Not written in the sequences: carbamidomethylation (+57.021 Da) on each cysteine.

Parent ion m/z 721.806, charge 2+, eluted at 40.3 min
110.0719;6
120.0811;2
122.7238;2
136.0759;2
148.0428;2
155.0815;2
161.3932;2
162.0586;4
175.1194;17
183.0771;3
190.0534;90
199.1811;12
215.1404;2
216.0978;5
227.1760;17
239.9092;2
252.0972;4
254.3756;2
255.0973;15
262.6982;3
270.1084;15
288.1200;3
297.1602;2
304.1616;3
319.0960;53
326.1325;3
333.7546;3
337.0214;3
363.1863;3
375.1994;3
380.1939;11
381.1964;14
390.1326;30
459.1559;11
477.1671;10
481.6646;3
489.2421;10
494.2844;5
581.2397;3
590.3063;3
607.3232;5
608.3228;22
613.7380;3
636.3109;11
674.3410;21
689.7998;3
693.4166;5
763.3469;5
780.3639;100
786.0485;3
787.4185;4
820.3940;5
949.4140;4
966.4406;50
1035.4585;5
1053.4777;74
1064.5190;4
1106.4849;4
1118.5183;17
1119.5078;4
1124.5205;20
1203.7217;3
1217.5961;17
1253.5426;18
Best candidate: [Acetyl]-M[Oxidation]EASWGSFNAER (prob. 0.99)
Molecular formula: C61H87N17O22S
Calculated monoisotopic mass: 1441.5932 Da
Share of listed intensity explained: 67%
Source protein: Solute carrier family 38 member 6 (SLC38A6, Q8IZM9)
Order taken from the database: G6-S7
Peak identities: y1 +R at 175.1194 | y2 +E at 304.1616 | y3 +A at 375.1994 | y4 +N at 489.2421 | y5 +F at 636.3109 | y7 +GS at 780.3639 | y8 +W at 966.4406 | y9 +S at 1053.4777 | y10 +A at 1124.5205 | b1 +[Acetyl]-M[Oxidation] at 190.0534 | b2 +E at 319.0960 | b3 +A at 390.1326 | b4 +S at 477.1671 | y8-NH3 at 949.4140 | y9-H2O at 1035.4585 | b2-CH4SO at 255.0973 | b3-CH4SO at 326.1325 | b4-H2O at 459.1559 | a1 at 162.0586 | int(EAS-H2O) at 270.1084 | int(EAS) at 288.1200 | imm. F at 120.0811

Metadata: The sample is from Homo sapiens. Proteolytic enzyme: trypsin. Fragmentation mode: HCD.